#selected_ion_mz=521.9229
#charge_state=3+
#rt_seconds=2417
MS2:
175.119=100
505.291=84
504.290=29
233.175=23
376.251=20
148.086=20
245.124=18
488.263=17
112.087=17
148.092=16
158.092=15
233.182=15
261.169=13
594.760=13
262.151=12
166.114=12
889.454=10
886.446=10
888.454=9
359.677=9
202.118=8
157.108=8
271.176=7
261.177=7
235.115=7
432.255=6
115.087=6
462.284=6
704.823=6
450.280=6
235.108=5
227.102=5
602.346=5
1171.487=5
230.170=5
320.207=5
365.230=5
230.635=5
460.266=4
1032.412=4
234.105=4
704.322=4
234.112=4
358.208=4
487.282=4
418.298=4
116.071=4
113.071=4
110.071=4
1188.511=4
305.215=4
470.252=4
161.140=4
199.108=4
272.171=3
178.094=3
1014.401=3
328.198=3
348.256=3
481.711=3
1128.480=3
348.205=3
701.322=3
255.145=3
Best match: [TMTpro]-APEEDEEERR
P(correct): 0.99
Alternatives: none in contention
Modified residues: a TMTpro tag on the N-terminus
Molecular formula: C57[13C]7H103N17[15N]2O26
Error: -1.8 ppm
Share of listed intensity explained: 35%
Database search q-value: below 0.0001
Protein's organism: Homo sapiens
Observed mass: 1562.747 Da
Residues whose order the peaks leave open: P2-E3, E4-D5
Peaks accounted for: 175.12 = y1; 376.25 = b1; 112.09 = immonium R-NH3; 158.09 = y1-NH3; 594.76 = y9^2; 166.11 = y2^2; 359.68 = y5^2; 157.11 = y1-H2O; 602.35 = b3; 1171.49 = y9-NH3; 230.64 = y3^2; 460.27 = y3; 1188.51 = y9; 305.22 = whole tag; 348.26 = a1; 481.71 = y7^2; 701.32 = y5-NH3

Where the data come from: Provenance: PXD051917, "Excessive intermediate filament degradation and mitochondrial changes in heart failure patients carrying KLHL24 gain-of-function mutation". The sample originates from Homo sapiens. The study asks how a gain-of-function mutation in the ubiquitin ligase adaptor KLHL24 causes heart failure. It compares patient-derived induced pluripotent stem cell cardiomyocytes carrying the mutation with gene-repaired isogenic controls by TMT proteomics, and patient left ventricle tissue with control tissue by label-free proteomics. Cleaved with trypsin. Acquired on Orbitrap Exploris 480 with HCD.